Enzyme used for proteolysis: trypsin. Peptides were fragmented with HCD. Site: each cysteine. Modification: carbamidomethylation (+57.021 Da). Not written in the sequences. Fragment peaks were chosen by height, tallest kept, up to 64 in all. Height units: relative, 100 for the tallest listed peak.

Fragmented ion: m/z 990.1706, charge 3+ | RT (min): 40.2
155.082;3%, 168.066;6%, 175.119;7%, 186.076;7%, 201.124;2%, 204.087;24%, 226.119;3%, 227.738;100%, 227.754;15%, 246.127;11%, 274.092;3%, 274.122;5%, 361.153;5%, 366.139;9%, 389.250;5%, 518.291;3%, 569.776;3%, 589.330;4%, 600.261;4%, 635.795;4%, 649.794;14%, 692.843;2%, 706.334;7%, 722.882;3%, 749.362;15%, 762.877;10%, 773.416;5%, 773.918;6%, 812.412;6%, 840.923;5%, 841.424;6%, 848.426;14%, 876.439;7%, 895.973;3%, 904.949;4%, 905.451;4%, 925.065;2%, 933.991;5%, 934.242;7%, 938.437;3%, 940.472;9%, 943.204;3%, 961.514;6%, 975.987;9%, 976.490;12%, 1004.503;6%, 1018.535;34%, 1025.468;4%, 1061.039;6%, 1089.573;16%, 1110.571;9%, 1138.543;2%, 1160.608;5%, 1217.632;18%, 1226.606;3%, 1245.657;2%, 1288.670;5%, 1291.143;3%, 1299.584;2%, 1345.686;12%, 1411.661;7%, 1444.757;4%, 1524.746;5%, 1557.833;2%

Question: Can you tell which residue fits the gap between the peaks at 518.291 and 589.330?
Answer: Here the gap is 71.039, a match for alanine (A) with its residue mass of 71.037.

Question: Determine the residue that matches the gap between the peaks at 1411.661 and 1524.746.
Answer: A residue mass of 113.084, that of leucine or isoleucine (L/I), matches the observed gap of 113.085.

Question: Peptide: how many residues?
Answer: Its length is 30 residues.

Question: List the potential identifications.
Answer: CISPSAGHSSTNVLIVGAGAAGLVCAETLR, secure

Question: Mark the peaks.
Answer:
y1+ 175.119
y3+ 389.250
y4+ 518.291
y5+ 589.330
y6+ 749.362
y7+ 848.426
y8+ 961.514
y9+ 1018.535
y10+ 1089.573
y11+ 1160.608
y12+ 1217.632
y13+ 1288.670
y14+ 1345.686
y15+ 1444.757
y15++ 722.882
y16+ 1557.833
b2+ 274.122
b3+ 361.153
b12++ 600.261
b13++ 649.794
b14+ 1411.661
b14++ 706.334
b15+ 1524.746
b15++ 762.877
b16++ 812.412
b17++ 840.923
b18++ 876.439
b19++ 904.949
b20++ 940.472
b21++ 975.987
b22++ 1004.503
b23++ 1061.039
b24++ 1110.571
a2+ 246.127
IS internal 201.124
b17++ 13C 841.424
b19++ 13C 905.451
b21++ 13C 976.490

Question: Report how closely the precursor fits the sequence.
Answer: A theoretical m/z of 990.1708 puts the error at -0.2 ppm.

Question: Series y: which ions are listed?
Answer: y1, y3, y4, y5, y6, y7, y8, y9, y10, y11, y12, y13, y14, y15 and y16.